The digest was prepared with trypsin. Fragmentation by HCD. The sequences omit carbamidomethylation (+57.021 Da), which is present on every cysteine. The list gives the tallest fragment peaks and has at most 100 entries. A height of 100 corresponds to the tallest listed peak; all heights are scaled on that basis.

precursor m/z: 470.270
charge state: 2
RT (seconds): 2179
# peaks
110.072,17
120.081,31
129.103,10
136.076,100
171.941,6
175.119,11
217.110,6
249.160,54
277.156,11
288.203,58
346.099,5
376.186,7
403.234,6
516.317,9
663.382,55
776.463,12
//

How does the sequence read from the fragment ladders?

Neutral precursor mass: 938.525 Da, from m/z 470.270 at charge 2+.

y ladder from the C-terminus, baseline water + proton = 19.018:
y1 175.119: +156.101 = R
y2 288.203: +113.084 = L/I
y3 403.234: +115.031 = D
y4 516.317: +113.083 = L/I
y5 663.382: +147.065 = F
y6 776.463: +113.081 = L/I
What is left from the last y ion to MH+: 163.07 = Y

Spectrum assigned to YLFLDIR (calc. 938.523 Da). These steps cannot tell L from I.

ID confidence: 0.99
Fragment assignments:
175.119	y1
288.203	y2
403.234	y3
516.317	y4
663.382	y5
776.463	y6
277.156	b2
249.160	a2
376.186	internal-FLD
120.081	F immonium
136.076	Y immonium